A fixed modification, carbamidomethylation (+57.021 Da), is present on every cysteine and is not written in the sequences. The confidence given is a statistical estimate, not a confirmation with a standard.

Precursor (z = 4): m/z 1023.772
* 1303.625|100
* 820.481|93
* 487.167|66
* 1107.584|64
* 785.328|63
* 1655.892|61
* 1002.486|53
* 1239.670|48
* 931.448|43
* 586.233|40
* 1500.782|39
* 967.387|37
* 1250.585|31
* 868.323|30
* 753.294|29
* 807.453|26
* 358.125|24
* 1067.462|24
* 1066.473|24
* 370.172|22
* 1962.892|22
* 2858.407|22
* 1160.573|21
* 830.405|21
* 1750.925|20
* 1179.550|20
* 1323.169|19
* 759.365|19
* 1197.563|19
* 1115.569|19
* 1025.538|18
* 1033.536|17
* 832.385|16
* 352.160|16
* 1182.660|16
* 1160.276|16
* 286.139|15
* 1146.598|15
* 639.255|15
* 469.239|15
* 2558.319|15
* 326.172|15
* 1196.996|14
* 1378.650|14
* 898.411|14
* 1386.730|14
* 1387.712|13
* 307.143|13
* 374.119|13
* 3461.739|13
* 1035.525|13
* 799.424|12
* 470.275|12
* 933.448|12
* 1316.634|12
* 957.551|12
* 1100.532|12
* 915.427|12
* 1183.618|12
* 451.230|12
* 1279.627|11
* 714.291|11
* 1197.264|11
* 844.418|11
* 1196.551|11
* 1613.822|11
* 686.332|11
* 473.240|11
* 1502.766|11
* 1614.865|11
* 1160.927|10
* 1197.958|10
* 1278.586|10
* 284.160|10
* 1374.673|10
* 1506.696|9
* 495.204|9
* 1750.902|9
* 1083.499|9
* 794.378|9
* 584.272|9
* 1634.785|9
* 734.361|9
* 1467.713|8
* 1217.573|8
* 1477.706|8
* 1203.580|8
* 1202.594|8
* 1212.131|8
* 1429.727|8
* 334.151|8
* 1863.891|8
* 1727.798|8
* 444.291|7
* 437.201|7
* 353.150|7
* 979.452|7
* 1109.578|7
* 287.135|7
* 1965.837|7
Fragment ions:
- 820.481: y8
- 1239.670: y12
- 1500.782: y14
- 370.172: b4-H2O
- 2858.407: y26
- 1750.925: y16
- 1323.169: y24++
- 1182.660: y11
- 469.239: b5-H2O
- 2558.319: y23
- 1386.730: y13
- 957.551: y9
- 1217.573: b11-NH3
- 1202.594: y32+++
- 1429.727: y26++
- 444.291: y4
- 287.135: b3
Top candidate: ANTTVQPIDFFNVSHQEVQSVHLNFGPQHPAAHGVLR
Confidence: very likely
PTMs: none | Precursor neutral mass: 4091.059 Da | Residues whose order the peaks leave open: A1-T3, T4-V5, Q6-F11, N12-V13, H15-V21, H22-L23, P27-Q28, P30-H33, G34-R37

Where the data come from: Species: Schistosoma mansoni. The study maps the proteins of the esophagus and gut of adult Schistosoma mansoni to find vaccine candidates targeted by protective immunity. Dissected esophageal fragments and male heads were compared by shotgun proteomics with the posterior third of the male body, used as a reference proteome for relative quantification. Recorded for this sample: material: male posterior third (back end); time: adult, 45 days after mouse infection; sex: male. Protease used: trypsin.